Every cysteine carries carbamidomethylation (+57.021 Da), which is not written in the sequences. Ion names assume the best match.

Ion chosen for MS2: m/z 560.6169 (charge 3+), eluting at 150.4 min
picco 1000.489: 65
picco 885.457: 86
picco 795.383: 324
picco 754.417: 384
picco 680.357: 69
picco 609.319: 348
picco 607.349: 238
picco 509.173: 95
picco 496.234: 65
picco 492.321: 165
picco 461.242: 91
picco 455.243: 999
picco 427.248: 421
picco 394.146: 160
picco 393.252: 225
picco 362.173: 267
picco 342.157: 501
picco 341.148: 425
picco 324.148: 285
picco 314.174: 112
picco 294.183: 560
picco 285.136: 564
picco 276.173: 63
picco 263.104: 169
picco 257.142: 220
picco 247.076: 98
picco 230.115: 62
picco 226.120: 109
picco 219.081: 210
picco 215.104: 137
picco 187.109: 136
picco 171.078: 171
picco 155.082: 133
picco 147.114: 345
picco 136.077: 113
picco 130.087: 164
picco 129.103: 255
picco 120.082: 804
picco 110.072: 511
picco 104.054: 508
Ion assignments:
| m/z | ion |
|---|---|
| 147.11 | y1 |
| 294.18 | y2 |
| 393.25 | y3 |
| 492.32 | y4 |
| 607.35 | y5 |
| 754.42 | y6 |
| 885.46 | y7 |
| 1000.49 | y8 |
| 285.14 | b2 |
| 342.16 | b3 |
| 455.24 | b4 |
| 609.32 | b6 |
| 680.36 | b7 |
| 795.38 | b8 |
| 129.10 | y1-H2O |
| 130.09 | y1-NH3 |
| 276.17 | y2-H2O |
| 324.15 | b3-H2O |
| 257.14 | a2 |
| 427.25 | a4 |
| 155.08 | int(PG) |
| 187.11 | int(DV-CO) |
| 215.10 | int(DV) |
| 219.08 | int(DM-CO) |
| 226.12 | int(PGA) |
| 247.08 | int(DM) |
| 263.10 | int(FD) |
| 314.17 | int(DVV) |
| 341.15 | int(PGAD) |
| 362.17 | int(FDV) |
| 394.15 | int(DMF) |
| 461.24 | int(FDVV) |
| 509.17 | int(DMFD) |
| 104.05 | imm. M |
| 110.07 | imm. H |
| 120.08 | imm. F |
Possible peptides:
1) HFGIPGADMFDVVFK (confidence 99%)
Modifications: none | Molecular formula: C80H114N18O20S | Monoisotopic mass: 1678.8177 Da | Intensity explained: 96% | Bond coverage: 12 of 14 | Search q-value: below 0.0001 | From protein: Long-chain fatty acid-CoA ligase (FAA4, A0A1D8PU56) | Position in protein: 401-415 | Organism: Candida albicans | Precursor neutral mass: 1678.829 Da | Stretches of unproven order: H1-F2, P5-G6

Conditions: Species: Candida albicans. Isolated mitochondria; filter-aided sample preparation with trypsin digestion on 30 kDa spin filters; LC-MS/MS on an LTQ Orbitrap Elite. The peptides result from digestion with trypsin. The fragmentation method was HCD, and the measurements were made on LTQ Orbitrap Elite.